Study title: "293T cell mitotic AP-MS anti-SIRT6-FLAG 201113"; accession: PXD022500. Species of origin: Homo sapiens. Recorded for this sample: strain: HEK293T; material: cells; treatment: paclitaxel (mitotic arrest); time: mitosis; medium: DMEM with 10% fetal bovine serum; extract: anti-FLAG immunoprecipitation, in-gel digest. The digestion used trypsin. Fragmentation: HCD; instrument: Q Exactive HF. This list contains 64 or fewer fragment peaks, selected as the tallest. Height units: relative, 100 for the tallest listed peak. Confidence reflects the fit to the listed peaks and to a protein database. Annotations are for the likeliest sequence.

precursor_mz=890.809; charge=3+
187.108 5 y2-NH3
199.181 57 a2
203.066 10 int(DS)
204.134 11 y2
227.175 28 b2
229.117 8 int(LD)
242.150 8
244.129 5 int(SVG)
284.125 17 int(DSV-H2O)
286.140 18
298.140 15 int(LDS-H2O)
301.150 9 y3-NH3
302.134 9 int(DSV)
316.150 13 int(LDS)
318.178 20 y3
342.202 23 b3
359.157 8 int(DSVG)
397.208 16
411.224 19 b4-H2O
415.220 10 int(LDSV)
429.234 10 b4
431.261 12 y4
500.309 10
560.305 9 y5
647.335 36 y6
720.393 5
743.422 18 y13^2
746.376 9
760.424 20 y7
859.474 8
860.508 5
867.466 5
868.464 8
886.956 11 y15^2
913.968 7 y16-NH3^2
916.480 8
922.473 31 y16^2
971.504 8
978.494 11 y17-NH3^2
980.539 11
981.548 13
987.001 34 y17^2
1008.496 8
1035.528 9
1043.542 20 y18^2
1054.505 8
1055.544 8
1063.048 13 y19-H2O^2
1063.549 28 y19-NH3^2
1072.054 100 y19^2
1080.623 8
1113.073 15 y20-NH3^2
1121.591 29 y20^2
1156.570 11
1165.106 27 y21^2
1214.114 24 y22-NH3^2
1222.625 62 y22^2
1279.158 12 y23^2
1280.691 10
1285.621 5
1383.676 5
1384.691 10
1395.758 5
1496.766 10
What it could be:
1. ILDSVGIEADD[+57.0215]DRLNKVISELNGK (prob. 0.35)
2. ILDSVGIEAD[+57.0215]DDRLNKVISELNGK (prob. 0.35)
The fragments leave the site open.